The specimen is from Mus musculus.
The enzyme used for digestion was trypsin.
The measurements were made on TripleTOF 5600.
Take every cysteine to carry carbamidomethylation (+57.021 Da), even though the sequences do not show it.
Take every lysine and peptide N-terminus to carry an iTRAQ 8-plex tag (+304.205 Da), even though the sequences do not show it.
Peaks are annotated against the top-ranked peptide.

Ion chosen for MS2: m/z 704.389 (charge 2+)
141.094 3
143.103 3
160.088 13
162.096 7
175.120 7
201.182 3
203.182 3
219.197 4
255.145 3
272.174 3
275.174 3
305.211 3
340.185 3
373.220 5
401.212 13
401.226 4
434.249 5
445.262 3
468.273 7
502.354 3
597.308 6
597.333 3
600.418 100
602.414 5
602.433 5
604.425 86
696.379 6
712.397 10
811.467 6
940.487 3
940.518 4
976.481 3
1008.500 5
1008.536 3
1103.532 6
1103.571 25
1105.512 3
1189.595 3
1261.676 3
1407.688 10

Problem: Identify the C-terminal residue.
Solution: It is arginine (R).

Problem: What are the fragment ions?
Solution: 175.120 = y1 | 272.174 = y2 | 373.220 = y3 | 712.397 = y6 | 811.467 = y7 | 940.518 = y8 | 468.273 = b1 | 597.308 = b2 | 696.379 = b3 | 255.145 = y2-NH3 | 597.333 = y5-H2O | 305.211 = cleaved tag

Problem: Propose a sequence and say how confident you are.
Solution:
1) YEVPLETPR (confident)

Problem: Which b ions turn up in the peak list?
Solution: b1, b2 and b3.

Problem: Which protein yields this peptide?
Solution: Lysosomal alpha-glucosidase (Gaa, P70699), residues 191 to 199.

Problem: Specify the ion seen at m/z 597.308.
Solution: At m/z 597.308 the ion is b2, which denotes the first 2 residues (YE), charge 1+.

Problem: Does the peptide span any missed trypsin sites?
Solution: The peptide contains none.